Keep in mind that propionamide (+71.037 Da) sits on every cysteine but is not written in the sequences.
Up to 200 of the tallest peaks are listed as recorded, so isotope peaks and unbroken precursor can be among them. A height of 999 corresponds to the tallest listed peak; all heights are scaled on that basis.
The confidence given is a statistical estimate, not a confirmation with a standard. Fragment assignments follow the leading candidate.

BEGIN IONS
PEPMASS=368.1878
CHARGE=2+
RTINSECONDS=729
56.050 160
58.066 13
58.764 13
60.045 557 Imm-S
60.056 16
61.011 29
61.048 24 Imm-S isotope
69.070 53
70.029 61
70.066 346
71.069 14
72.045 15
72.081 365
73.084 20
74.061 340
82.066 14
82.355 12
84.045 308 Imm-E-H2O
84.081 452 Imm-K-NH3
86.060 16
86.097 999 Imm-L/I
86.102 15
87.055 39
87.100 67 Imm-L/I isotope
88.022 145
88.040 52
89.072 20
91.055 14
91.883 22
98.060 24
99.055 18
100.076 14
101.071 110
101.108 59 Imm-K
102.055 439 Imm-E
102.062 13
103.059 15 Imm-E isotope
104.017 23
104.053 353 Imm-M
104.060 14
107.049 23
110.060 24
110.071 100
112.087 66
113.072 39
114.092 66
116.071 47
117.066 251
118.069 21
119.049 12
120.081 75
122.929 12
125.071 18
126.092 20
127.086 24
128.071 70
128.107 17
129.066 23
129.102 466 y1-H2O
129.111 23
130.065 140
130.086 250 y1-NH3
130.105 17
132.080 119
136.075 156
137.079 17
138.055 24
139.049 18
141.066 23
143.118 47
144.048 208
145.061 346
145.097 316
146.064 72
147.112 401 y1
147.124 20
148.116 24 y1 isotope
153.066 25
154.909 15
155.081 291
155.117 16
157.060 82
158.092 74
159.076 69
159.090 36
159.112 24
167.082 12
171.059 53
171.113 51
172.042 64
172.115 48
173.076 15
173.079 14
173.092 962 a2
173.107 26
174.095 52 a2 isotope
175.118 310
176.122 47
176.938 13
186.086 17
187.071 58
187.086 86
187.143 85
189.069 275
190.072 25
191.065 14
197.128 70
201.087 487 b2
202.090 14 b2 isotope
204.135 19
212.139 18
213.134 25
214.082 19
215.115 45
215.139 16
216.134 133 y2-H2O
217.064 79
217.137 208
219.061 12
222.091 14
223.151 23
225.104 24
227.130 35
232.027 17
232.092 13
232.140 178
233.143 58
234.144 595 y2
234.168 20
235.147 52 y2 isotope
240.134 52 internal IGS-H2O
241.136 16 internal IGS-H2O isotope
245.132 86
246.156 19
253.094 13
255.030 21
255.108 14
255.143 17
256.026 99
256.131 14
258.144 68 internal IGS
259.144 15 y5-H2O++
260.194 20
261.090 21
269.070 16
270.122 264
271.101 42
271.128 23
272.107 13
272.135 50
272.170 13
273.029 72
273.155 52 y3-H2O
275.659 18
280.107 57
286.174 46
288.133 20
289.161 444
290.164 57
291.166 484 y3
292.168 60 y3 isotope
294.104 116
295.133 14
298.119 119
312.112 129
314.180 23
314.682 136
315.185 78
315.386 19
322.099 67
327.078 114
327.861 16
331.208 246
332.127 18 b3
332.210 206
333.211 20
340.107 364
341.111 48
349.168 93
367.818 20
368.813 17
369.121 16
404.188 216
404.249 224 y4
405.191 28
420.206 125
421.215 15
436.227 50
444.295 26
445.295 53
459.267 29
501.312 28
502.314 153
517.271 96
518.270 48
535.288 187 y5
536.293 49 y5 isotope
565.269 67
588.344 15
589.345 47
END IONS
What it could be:
1) AEMIGSK - secure
Modifications: none
Monoisotopic mass: 734.3633 Da
Matched intensity: 41%
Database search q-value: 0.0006
From protein: IgGFc-binding protein (FCGBP, Q9Y6R7)
Position in protein: 96-102
Organism: Homo sapiens
Neutral mass: 734.361 Da
Order taken from the database: A1-E2
Likely interfering peptide: SGSGLVGR (2+), giving 145.061: b2, 175.118: y1, 232.092: b3, 232.140: y2, 331.208: y3, 444.295: y4, 501.312: y5, 588.344: y6

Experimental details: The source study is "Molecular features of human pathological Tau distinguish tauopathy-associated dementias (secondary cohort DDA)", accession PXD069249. The sample under study is from Homo sapiens. The sample: material: brain tissue, Brodmann area 39; extract: sarkosyl-insoluble fraction; clinical group: progressive supranuclear palsy. Proteolysis: trypsin. Fragmentation: HCD; instrument: Q Exactive HF.